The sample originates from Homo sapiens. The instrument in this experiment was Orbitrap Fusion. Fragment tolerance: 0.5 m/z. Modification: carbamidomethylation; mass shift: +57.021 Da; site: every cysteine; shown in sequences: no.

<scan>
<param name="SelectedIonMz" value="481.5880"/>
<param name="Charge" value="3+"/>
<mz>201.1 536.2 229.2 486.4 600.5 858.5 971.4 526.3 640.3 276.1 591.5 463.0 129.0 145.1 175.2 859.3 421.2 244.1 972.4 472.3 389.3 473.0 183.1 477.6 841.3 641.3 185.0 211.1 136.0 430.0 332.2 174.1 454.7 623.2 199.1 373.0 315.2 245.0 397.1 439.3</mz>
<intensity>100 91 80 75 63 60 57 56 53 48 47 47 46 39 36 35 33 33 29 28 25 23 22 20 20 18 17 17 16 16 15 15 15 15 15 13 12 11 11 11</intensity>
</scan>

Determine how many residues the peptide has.
It contains 11 residues.

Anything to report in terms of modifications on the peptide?
Yes (phosphorylation on S9).

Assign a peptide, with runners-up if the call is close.
RVRHRGPLS(ph)ER 95%

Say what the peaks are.
129.0	a1
175.2	y1
421.2	b7-H2O++
477.6	b8-H2O++
841.3	b7-H2O
430.0	b7++
332.2	y5-H2O++

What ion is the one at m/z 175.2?
Peak m/z 175.2 -> y1: the last residue (R), charge 1+.